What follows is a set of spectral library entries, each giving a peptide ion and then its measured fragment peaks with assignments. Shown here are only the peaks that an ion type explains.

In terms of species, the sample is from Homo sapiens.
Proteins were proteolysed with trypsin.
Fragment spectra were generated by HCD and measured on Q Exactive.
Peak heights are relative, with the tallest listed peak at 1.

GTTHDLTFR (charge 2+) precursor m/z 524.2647
```
74.0607 0.30 (imm T)
86.0970 0.04 (imm L/I)
110.0716 0.85 (imm H)
112.0872 0.04 (imm R-NH3)
120.0809 0.07 (imm F)
131.0818 0.17 (a2)
141.0659 0.09 (b2-H2O)
158.0927 0.09 (y1-NH3)
159.0766 0.14 (b2)
175.1192 0.33 (y1)
211.1193 0.11 (internal TH-CO)
221.1030 0.05 (internal TH-H2O)
239.1139 0.18 (internal TH)
242.1127 0.11 (b3-H2O)
253.0929 0.18 (internal HD)
305.1608 0.09 (y2-NH3)
322.1869 0.10 (y2)
336.1293 0.04 (internal THD-H2O)
354.1432 0.08 (internal THD)
366.1776 0.03 (internal HDL)
369.1887 0.12 (a4)
379.1717 0.05 (b4-H2O)
385.7022 0.03 (y6-H2O++)
394.7061 1.00 (y6++)
397.1823 0.03 (b4)
423.2364 0.19 (y3)
436.2252 0.14 (y7-H2O++)
445.2301 0.29 (y7++)
467.2233 0.03 (internal THDL)
494.1961 0.03 (b5-H2O)
495.7548 0.05 (y8++)
512.2083 0.10 (b5)
515.2592 0.16 (parent-H2O++)
518.3110 0.03 (y4-H2O)
536.3190 0.54 (y4)
633.3347 0.04 (y5-H2O)
634.3247 0.03 (y5-NH3)
651.3459 0.98 (y5)
708.3306 0.03 (b7-H2O)
788.4054 0.36 (y6)
889.4550 0.12 (y7)
```
Conf.: 0.99

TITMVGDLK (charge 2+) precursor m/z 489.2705
```
72.0815 0.07 (imm V)
74.0606 0.04 (a1)
84.0814 0.02 (imm K-NH3)
86.0970 0.13 (imm L/I)
129.1027 0.06 (y1-H2O)
130.0864 0.02 (y1-NH3)
147.1129 0.07 (y1)
157.0977 0.04 (internal VG)
187.1442 1.00 (a2)
203.1205 0.01 (internal MV-CO)
205.1007 0.06 (internal TM-CO)
215.1392 0.14 (b2)
231.1172 0.01 (internal MV)
233.0957 0.09 (internal TM)
242.1858 0.02 (y2-H2O)
260.1968 0.14 (y2)
272.1243 0.06 (internal VGD)
298.1769 0.02 (b3-H2O)
316.1867 0.02 (b3)
332.1639 0.01 (internal TMV)
357.2141 0.02 (y3-H2O)
375.2240 0.02 (y3)
403.1633 0.02 (internal MVGD)
432.2459 0.06 (y4)
531.3133 0.09 (y5)
662.3528 0.04 (y6)
763.4008 0.18 (y7)
```
Conf.: 0.99

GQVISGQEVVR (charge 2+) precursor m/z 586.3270
```
84.0450 0.04 (imm E-H2O)
86.0970 0.38 (imm L/I)
101.0715 0.05 (imm Q)
169.0609 0.22 (b2-NH3)
173.1285 0.07 (internal IS-CO)
175.1190 0.14 (y1)
185.1648 0.10 (internal VI-CO)
186.0874 1.00 (b2)
200.1402 0.04 (internal QV-CO)
201.1233 0.05 (internal IS)
213.1596 0.04 (internal VI)
228.1348 0.04 (internal QV)
257.1601 0.04 (a3)
258.1092 0.05 (internal QE)
285.1557 0.34 (b3)
687.3788 0.18 (y6)
774.4102 0.57 (y7)
887.4943 0.37 (y8)
986.5628 0.15 (y9)
```
Conf.: 0.99